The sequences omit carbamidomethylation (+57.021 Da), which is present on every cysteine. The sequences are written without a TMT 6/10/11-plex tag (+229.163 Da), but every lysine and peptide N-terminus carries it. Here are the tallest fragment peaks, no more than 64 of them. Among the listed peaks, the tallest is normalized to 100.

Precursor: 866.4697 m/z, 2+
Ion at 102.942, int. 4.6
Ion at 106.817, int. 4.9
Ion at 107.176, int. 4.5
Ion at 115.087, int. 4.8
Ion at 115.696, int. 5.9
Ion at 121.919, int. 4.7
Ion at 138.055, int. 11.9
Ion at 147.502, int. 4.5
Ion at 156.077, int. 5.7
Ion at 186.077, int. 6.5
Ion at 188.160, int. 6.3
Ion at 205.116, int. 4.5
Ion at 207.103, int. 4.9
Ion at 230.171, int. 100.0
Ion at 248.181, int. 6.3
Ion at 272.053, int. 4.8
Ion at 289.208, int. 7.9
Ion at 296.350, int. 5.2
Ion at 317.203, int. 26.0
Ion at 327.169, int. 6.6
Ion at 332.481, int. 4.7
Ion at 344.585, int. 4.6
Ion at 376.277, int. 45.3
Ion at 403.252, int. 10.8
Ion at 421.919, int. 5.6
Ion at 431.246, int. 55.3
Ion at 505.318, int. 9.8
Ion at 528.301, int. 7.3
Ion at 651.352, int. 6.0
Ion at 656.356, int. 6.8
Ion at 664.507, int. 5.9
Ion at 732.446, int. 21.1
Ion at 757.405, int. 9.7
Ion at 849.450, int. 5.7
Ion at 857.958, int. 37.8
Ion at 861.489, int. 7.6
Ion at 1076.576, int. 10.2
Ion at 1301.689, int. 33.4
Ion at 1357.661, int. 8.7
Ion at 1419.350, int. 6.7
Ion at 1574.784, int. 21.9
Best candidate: SNPQTNENLEK
Conf.: 0.99
PTMs: only the fixed ones; Molecular formula: C67[13C]8H124N18[15N]2O26; Calculated monoisotopic mass: 1730.9205 Da; Precursor error: +2.5 ppm; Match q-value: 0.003; Protein: Chloride intracellular channel protein (CLIC1, I3KUE9); Residues: 122-132; Observed mass: 1730.925 Da; Peptide ends: one end was not made by the enzyme
Annotation:
  230.17 whole tag
  289.21 a1
  317.20 b1
  327.17 int PQT
  376.28 y1
  403.25 a2
  431.25 b2
  505.32 y2
  528.30 b3
  651.35 y9^2
  656.36 b4
  732.45 y4
  757.41 b5
  857.96 p-17^2
  861.49 y5
  1076.58 y7
  1301.69 y9

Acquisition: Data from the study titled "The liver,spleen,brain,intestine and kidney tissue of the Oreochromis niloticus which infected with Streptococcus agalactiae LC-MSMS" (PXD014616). Species of origin: Oreochromis niloticus niloticus. Recorded for this sample: fraction: 5. Cleavage enzyme: trypsin. The mass spectrometer used was Q Exactive, with HCD as the fragmentation method.